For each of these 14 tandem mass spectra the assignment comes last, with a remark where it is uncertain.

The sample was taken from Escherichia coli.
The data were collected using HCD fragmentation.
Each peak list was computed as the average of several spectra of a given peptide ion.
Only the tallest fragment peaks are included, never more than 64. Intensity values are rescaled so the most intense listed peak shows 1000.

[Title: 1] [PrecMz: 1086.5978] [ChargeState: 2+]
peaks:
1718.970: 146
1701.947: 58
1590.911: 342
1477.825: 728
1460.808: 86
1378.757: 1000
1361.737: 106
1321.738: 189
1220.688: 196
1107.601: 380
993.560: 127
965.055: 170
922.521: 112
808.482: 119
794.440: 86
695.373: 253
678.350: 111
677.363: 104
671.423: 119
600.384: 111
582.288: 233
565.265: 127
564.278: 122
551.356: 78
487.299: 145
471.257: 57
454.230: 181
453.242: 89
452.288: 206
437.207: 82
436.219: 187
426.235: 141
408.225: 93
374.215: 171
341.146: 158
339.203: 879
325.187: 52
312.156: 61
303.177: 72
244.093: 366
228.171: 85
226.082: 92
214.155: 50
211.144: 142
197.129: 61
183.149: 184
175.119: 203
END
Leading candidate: ENPLQIVGTINANHALLAQR (secure)
Backbone bonds with an ion: 18 of 19
Assignments: 1378.757 -> y13, 339.203 -> int(PLQ), 1477.825 -> y14, 1107.601 -> y10, 244.093 -> b2, 1590.911 -> y15, 695.373 -> b6, 582.288 -> b5, 452.288 -> int(PLQI), 175.119 -> y1, 1220.688 -> y11, 1321.738 -> y12, 436.219 -> b4-18, 183.149 -> int(PL-28), 454.230 -> b4, 374.215 -> y3, 965.055 -> y18^2+, 341.146 -> b3, 1718.970 -> y16, 487.299 -> y4, 211.144 -> int(PL), 426.235 -> a4, 565.265 -> b5-17, 993.560 -> y9, 564.278 -> b5-18, 671.423 -> y6, 808.482 -> y7, 922.521 -> y8, 678.350 -> b6-17, 600.384 -> y5, 1361.737 -> y13-17, 677.363 -> b6-18, 226.082 -> b2-18, 453.242 -> int(NPLQ), 1460.808 -> y14-17, 794.440 -> b7, 437.207 -> b4-17, 551.356 -> int(PLQIV), 303.177 -> y2, 1701.947 -> y16-17, 325.187 -> int(NPL)

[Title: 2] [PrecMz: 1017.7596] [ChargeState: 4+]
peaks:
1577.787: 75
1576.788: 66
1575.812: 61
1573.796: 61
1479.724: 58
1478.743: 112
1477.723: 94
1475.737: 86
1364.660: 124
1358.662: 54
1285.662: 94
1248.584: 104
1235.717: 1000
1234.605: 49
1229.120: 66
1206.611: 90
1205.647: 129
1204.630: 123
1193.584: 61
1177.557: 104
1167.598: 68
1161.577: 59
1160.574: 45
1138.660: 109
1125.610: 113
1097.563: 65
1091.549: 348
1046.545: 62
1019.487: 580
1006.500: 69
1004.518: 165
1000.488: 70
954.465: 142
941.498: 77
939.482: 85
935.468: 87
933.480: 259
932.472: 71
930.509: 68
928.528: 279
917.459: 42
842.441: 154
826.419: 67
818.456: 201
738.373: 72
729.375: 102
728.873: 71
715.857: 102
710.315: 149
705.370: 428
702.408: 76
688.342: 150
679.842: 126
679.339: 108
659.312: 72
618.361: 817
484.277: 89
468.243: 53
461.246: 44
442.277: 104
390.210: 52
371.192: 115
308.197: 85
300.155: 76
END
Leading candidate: DTGVC[Carbamidomethyl]AASVRKFN[Deamidated]QLATEIDNTVVLC[Carbamidomethyl]ISADLPFAQSR (uncertain) or DTGVC[Carbamidomethyl]AASVRKFNQLATEIDN[Deamidated]TVVLC[Carbamidomethyl]ISADLPFAQSR (uncertain)
Same sequence; the site is what is uncertain.
Assignments for the leading candidate: 705.370 -> y6, 1091.549 -> y10, 933.480 -> y8, 818.456 -> y7, 1004.518 -> y9, 688.342 -> b19^3+, 1205.647 -> y11 iso1, 1364.660 -> y12, 1204.630 -> y11, 300.155 -> int(ADL), 390.210 -> y3, 461.246 -> y4

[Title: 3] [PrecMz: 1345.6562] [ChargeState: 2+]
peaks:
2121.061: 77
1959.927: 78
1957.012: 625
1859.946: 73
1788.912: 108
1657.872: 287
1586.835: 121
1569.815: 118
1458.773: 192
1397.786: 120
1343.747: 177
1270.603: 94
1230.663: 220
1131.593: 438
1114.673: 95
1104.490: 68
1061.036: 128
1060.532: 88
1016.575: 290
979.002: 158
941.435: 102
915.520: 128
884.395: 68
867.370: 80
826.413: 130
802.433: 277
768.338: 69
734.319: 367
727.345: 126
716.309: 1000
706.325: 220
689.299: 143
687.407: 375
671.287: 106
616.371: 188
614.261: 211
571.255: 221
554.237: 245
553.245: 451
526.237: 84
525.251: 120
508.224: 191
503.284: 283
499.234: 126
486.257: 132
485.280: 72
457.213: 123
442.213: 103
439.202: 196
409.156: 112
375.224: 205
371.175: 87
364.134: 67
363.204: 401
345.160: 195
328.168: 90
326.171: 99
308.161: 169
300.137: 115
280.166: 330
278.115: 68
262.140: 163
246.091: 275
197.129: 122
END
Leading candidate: EPVMNYPAMAQDLVDTLDALQIDK (secure)
Backbone bonds with an ion: 20 of 23
Assignments: 716.309 -> b6-18, 1957.012 -> y18, 553.245 -> b5-18, 1131.593 -> y10, 687.407 -> y6, 734.319 -> b6, 1016.575 -> y9, 1657.872 -> y15, 503.284 -> y4, 802.433 -> y7, 246.091 -> int(MN), 571.255 -> b5, 706.325 -> a6, 1230.663 -> y11, 614.261 -> int(PAMAQD), 375.224 -> y3, 439.202 -> b4-18, 345.160 -> int(VMN), 1458.773 -> y13, 508.224 -> int(VMNY), 616.371 -> y5, 1343.747 -> y12, 308.161 -> b3-18, 262.140 -> y2, 979.002 -> y18^2+, 486.257 -> y4-17, 915.520 -> y8, 1061.036 -> y19^2+ iso1, 499.234 -> int(PAMAQ), 457.213 -> b4, 197.129 -> int(PV), 1586.835 -> y14, 1569.815 -> y14-17, 300.137 -> int(PAM), 409.156 -> int(MNY), 1788.912 -> y16, 442.213 -> int(PVMN), 326.171 -> b3, 328.168 -> int(PVM), 1060.532 -> y19^2+, 371.175 -> int(PAMA), 1859.946 -> y17, 485.280 -> y4-18, 1104.490 -> b10, 884.395 -> b8-18, 278.115 -> int(NY)

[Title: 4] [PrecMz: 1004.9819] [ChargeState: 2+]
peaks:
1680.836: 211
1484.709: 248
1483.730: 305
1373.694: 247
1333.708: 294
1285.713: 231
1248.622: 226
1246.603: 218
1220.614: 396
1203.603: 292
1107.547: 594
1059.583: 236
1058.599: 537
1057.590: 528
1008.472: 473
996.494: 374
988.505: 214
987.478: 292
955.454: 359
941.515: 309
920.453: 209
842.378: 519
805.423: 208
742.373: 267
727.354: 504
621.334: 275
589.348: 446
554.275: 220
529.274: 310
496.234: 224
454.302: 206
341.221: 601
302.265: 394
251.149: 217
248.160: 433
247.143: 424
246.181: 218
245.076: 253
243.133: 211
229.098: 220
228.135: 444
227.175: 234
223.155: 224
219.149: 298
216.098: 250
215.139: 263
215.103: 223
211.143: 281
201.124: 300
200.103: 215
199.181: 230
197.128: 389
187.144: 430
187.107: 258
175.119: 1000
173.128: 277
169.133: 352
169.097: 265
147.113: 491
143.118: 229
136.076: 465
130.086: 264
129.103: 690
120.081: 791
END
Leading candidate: DVDELGLTM[Oxidation]VDESGLMLR (probable)
Backbone bonds with an ion: 5 of 17
Assignments: 175.119 -> y1, 589.348 -> y5, 1203.603 -> y11-64, 187.107 -> a2, 1373.694 -> y13-64, 215.103 -> b2, 920.453 -> y8, 805.423 -> y7

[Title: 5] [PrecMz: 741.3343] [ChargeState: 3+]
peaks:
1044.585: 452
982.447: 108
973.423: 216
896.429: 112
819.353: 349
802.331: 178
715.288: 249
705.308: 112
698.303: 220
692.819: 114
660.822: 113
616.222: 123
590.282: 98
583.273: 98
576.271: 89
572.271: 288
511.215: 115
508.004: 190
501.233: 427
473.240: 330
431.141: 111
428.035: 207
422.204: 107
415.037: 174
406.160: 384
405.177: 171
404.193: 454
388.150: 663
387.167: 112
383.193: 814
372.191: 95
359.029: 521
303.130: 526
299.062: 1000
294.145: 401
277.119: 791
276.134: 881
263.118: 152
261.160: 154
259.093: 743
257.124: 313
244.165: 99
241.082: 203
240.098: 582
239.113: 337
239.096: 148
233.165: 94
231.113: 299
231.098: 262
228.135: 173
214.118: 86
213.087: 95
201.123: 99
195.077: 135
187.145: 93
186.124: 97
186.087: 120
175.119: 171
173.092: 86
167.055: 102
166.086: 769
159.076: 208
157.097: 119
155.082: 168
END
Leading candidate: EEFLADNPGIDAENAN[Deamidated]VQQF (uncertain) or EEFLADNPGIDAEN[Deamidated]ANVQQF (uncertain)
Same sequence; the site is what is uncertain.
Assignments for the leading candidate: 276.134 -> y2-18, 383.193 -> int(PGID), 277.119 -> y2-17, 166.086 -> y1, 259.093 -> b2, 388.150 -> b3-18, 404.193 -> y3-18, 501.233 -> b4-18, 294.145 -> y2, 406.160 -> b3, 819.353 -> b7, 572.271 -> b5-18, 231.098 -> a2, 973.423 -> b9, 241.082 -> b2-18, 802.331 -> b7-17, 405.177 -> y3-17, 705.308 -> b6, 422.204 -> y3, 583.273 -> int(PGIDAE), 590.282 -> b5

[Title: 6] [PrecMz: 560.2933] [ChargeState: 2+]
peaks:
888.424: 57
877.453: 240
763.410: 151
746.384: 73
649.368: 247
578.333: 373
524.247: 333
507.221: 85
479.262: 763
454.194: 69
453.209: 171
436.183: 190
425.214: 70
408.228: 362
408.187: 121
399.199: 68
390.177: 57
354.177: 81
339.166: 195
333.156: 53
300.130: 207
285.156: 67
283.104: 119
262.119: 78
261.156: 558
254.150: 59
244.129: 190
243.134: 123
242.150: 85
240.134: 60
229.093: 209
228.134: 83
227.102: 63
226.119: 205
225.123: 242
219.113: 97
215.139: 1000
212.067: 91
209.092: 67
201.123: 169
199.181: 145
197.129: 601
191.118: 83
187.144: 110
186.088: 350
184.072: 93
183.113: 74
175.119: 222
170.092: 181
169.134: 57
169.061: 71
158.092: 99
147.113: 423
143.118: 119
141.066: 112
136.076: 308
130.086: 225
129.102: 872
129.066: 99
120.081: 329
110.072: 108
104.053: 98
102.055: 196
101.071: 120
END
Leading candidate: ELNNAVAFNK (secure)
Backbone bonds with an ion: 8 of 9
Assignments: 215.139 -> a2, 129.102 -> y1-18, 479.262 -> y4, 261.156 -> y2, 147.113 -> y1, 578.333 -> y5, 408.228 -> y3, 186.088 -> int(NA), 524.247 -> b5-18, 120.081 -> Imm-F, 649.368 -> y6, 225.123 -> b2-18, 877.453 -> y8, 130.086 -> y1-17, 229.093 -> int(NN), 300.130 -> int(NNA), 102.055 -> a1, 339.166 -> b3-18, 244.129 -> y2-17, 453.209 -> b4-18, 763.410 -> y7, 243.134 -> b2, 158.092 -> int(NA-28), 219.113 -> int(AF), 242.150 -> int(AVA), 228.134 -> int(LN), 191.118 -> int(AF-28), 262.119 -> int(FN), 746.384 -> y7-17, 454.194 -> b4-17, 399.199 -> int(NNAV), 285.156 -> int(NAV), 333.156 -> int(AFN)

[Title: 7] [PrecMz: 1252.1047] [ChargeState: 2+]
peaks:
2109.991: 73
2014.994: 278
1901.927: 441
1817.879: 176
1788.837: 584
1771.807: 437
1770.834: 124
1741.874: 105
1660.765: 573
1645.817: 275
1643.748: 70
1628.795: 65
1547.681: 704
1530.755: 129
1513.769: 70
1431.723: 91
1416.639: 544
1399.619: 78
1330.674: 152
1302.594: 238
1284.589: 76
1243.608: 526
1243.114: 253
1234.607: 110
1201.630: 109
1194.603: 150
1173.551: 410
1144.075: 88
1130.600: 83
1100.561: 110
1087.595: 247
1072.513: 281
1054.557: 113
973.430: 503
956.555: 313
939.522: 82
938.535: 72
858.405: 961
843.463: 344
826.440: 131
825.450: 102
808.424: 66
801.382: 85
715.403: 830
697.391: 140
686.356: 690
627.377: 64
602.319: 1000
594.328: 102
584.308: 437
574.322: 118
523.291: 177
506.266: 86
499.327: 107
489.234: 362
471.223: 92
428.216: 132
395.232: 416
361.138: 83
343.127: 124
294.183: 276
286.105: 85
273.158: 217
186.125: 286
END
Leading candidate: DTSGKLIQLMNETVDGDYQTFK (secure)
Backbone bonds with an ion: 20 of 21
Assignments: 602.319 -> b6, 858.405 -> y7, 715.403 -> b7, 1547.681 -> y13, 686.356 -> y5, 1788.837 -> y15, 1660.765 -> y14, 1416.639 -> y12, 1243.608 -> parent-17^2+, 973.430 -> y8, 584.308 -> b6-18, 1771.807 -> y15-17, 395.232 -> y3, 1173.551 -> y10, 489.234 -> b5, 843.463 -> b8, 956.555 -> b9, 186.125 -> int(GK), 2014.994 -> y17, 294.183 -> y2, 1645.817 -> b15, 1243.114 -> parent-18^2+, 1087.595 -> b10, 1302.594 -> y11, 273.158 -> int(SGK), 523.291 -> y4, 1817.879 -> b17, 1330.674 -> b12, 1194.603 -> y21^2+, 697.391 -> b7-18, 826.440 -> b8-17, 343.127 -> b4-18, 574.322 -> a6, 1100.561 -> y19^2+, 1201.630 -> b11, 825.450 -> b8-18, 471.223 -> b5-18, 1431.723 -> b13, 1144.075 -> y20^2+, 506.266 -> y4-17, 286.105 -> b3-18, 801.382 -> y6, 361.138 -> b4, 939.522 -> b9-17, 1399.619 -> y12-17, 1284.589 -> y11-18, 938.535 -> b9-18, 1513.769 -> b14-17, 1643.748 -> y14-17, 1628.795 -> b15-17

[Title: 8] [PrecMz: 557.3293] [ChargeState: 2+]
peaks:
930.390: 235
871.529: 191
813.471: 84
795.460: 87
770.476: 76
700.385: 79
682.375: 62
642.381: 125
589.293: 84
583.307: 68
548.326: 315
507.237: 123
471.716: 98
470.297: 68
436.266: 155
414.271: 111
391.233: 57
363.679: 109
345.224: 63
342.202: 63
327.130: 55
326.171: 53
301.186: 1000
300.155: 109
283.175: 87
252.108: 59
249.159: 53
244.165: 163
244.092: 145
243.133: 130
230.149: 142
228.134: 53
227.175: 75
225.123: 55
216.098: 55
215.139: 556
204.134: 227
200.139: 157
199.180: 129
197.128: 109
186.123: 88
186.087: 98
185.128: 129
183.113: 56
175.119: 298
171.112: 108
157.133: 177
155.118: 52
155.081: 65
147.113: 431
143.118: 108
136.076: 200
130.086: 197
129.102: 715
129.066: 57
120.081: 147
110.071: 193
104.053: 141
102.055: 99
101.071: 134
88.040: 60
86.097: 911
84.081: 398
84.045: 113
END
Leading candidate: EITKEVLPGK (secure)
Backbone bonds with an ion: 7 of 9
Assignments: 301.186 -> y3, 86.097 -> Imm-L/I, 129.102 -> y1-18, 215.139 -> a2, 147.113 -> y1, 84.081 -> Imm-K-17, 548.326 -> parent-18^2+, 204.134 -> y2, 130.086 -> y1-17, 871.529 -> y8, 436.266 -> y8^2+, 230.149 -> int(TK), 243.133 -> b2, 642.381 -> y6, 84.045 -> Imm-E-18, 414.271 -> y4, 102.055 -> a1, 186.123 -> y2-18, 795.460 -> b7-18, 283.175 -> y3-18, 813.471 -> b7, 700.385 -> b6, 770.476 -> y7, 583.307 -> b5-18, 470.297 -> int(KEVL), 155.081 -> int(PG), 342.202 -> int(EVL), 682.375 -> b6-18, 225.123 -> b2-18, 326.171 -> b3-18

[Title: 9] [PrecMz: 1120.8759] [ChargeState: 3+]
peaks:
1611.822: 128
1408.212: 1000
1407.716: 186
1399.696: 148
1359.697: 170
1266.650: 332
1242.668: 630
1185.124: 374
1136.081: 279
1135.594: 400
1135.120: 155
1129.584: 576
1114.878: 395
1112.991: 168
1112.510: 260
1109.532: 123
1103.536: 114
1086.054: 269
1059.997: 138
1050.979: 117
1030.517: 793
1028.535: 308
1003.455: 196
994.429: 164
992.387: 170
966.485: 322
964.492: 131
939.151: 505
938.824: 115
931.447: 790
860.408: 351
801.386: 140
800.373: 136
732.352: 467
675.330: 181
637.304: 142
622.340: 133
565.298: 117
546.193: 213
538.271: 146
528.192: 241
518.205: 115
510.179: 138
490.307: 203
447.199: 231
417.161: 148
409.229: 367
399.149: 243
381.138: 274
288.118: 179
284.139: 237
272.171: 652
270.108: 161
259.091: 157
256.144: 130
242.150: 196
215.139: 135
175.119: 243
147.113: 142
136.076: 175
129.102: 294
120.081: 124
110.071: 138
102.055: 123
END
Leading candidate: EGTEEPWYVVDKDVEN[Deamidated]NILVVAQGHEHPR (favoured) or EGTEEPWYVVDKDVENN[Deamidated]ILVVAQGHEHPR (outside chance)
Same sequence; the site is what is uncertain.
Assignments for the leading candidate: 1408.212 -> y24^2+, 1030.517 -> y9, 931.447 -> y8, 272.171 -> y2, 1242.668 -> y11, 1129.584 -> y10, 732.352 -> y6, 1135.594 -> y20^2+, 1114.878 -> parent-18^3+, 1185.124 -> y21^2+, 409.229 -> y3, 860.408 -> y7, 1266.650 -> y22^2+, 1028.535 -> y18^2+, 1136.081 -> y20^2+ iso1, 1086.054 -> y19^2+, 399.149 -> b4-18, 175.119 -> y1, 528.192 -> b5-18, 284.139 -> int(PW), 447.199 -> int(PWY), 675.330 -> y5, 288.118 -> b3, 136.076 -> Imm-Y, 1359.697 -> y23^2+, 992.387 -> b8, 994.429 -> b17-18^2+, 270.108 -> b3-18, 259.091 -> int(EE), 1399.696 -> y24-17^2+, 417.161 -> b4, 538.271 -> y4, 1059.997 -> b18^2+, 110.071 -> Imm-H, 964.492 -> y17^2+, 256.144 -> int(PW-28), 102.055 -> a1, 565.298 -> y10^2+, 1050.979 -> b18-18^2+

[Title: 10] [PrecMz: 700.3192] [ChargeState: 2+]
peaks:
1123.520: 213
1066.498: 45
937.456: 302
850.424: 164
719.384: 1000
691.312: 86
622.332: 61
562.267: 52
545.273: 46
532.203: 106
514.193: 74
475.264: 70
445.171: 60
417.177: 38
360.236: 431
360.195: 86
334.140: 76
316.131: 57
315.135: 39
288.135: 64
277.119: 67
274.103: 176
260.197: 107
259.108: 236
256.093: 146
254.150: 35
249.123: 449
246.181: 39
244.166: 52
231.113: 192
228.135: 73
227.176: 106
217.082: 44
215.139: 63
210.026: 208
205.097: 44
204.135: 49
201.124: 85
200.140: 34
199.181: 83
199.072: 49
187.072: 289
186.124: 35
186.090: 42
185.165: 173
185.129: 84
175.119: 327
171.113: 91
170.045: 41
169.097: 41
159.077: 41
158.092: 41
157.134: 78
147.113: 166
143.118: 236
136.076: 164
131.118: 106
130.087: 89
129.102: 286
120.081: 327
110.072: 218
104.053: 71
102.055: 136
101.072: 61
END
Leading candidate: EFGESMPFDGKR (secure)
Backbone bonds with an ion: 9 of 11
Assignments: 719.384 -> y6, 249.123 -> a2, 360.236 -> y3, 120.081 -> Imm-F, 175.119 -> y1, 937.456 -> y8, 187.072 -> int(GE), 259.108 -> b2-18, 1123.520 -> y10, 274.103 -> int(GES), 850.424 -> y7, 256.093 -> int(GES-18), 102.055 -> a1, 532.203 -> b5-18, 691.312 -> parent-18^2+, 360.195 -> y6^2+, 334.140 -> b3, 104.053 -> Imm-M, 475.264 -> y4, 277.119 -> b2, 622.332 -> y5, 445.171 -> b4-18, 316.131 -> b3-18, 562.267 -> y10^2+, 199.072 -> int(ES-18), 545.273 -> int(PFDGK), 1066.498 -> y9, 217.082 -> int(ES), 205.097 -> int(FG), 158.092 -> y1-17, 159.077 -> int(GE-28), 417.177 -> int(PFDG), 186.124 -> int(GK)

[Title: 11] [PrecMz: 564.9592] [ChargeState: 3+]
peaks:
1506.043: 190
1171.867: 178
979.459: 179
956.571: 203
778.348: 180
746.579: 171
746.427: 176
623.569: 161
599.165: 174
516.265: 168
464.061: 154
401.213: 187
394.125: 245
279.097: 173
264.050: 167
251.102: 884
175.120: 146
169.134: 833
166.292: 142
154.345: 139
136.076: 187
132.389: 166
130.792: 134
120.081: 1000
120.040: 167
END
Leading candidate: DYDFPVPVFVLPER (probable)
Backbone bonds with an ion: 5 of 13
Assignments: 120.081 -> Imm-F, 251.102 -> a2, 394.125 -> b3, 956.571 -> y8, 401.213 -> y3, 136.076 -> Imm-Y, 279.097 -> b2, 175.120 -> y1

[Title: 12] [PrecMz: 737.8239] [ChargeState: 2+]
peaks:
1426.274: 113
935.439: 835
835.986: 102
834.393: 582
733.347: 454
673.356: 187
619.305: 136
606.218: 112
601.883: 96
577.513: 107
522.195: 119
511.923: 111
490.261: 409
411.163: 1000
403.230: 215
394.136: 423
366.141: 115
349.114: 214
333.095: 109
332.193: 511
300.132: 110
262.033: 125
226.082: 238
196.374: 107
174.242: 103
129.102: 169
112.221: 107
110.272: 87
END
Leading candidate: E[Glu->pyro-Glu]NN[Deamidated]AQTTNESAGQK (probable) or E[Glu->pyro-Glu]N[Deamidated]NAQTTNESAGQK (outside chance)
Same sequence; the site is what is uncertain.
Backbone bonds with an ion: 8 of 13
Assignments for the leading candidate: 935.439 -> y9, 834.393 -> y8, 332.193 -> y3, 733.347 -> y7, 394.136 -> b4-18, 490.261 -> y5, 226.082 -> b2, 403.230 -> y4, 129.102 -> y1-18, 619.305 -> y6, 522.195 -> b5-18

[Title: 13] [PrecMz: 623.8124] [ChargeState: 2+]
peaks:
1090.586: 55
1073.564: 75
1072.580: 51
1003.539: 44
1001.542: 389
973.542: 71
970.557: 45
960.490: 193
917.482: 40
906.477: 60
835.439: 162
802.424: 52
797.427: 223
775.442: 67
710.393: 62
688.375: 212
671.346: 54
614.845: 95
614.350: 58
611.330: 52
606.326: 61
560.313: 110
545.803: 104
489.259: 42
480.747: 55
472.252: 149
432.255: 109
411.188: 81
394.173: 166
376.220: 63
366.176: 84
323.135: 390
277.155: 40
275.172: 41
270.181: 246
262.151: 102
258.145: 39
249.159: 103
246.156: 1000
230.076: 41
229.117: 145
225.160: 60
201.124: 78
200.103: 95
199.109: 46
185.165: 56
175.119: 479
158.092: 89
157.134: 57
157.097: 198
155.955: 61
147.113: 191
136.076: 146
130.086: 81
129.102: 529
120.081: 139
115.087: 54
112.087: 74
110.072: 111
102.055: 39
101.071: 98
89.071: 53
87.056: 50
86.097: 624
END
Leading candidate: EPNAFQQGISR (secure)
Backbone bonds with an ion: 7 of 10
Assignments: 86.097 -> Imm-L/I, 175.119 -> y1, 323.135 -> b3-18, 688.375 -> y6, 394.173 -> b4-18, 835.439 -> y7, 120.081 -> Imm-F, 560.313 -> y5, 432.255 -> y4, 262.151 -> y2, 101.071 -> Imm-Q, 158.092 -> y1-17, 112.087 -> Imm-R-17, 906.477 -> y8, 671.346 -> y6-17, 87.056 -> Imm-N, 199.109 -> a2, 102.055 -> a1, 258.145 -> int(GIS)

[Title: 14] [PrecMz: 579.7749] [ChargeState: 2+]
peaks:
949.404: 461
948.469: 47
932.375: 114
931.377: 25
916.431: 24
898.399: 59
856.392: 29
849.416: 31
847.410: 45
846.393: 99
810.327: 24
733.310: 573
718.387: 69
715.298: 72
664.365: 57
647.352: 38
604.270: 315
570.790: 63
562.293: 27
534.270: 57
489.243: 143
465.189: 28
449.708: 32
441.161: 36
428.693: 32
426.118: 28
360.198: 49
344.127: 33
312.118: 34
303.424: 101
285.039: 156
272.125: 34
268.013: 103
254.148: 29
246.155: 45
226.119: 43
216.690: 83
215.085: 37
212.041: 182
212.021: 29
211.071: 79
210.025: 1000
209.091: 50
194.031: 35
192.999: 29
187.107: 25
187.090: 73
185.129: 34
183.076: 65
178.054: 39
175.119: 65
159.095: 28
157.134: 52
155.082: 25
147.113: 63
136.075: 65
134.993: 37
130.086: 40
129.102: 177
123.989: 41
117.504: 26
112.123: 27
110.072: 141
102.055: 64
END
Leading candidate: E[Glu->pyro-Glu]EAEALYHSK (probable)
Backbone bonds with an ion: 5 of 9
Assignments: 129.102 -> y1-18, 110.072 -> Imm-H, 718.387 -> y6, 136.075 -> Imm-Y, 102.055 -> Imm-E, 147.113 -> y1, 534.270 -> y4, 130.086 -> y1-17, 647.352 -> y5, 441.161 -> b4, 312.118 -> b3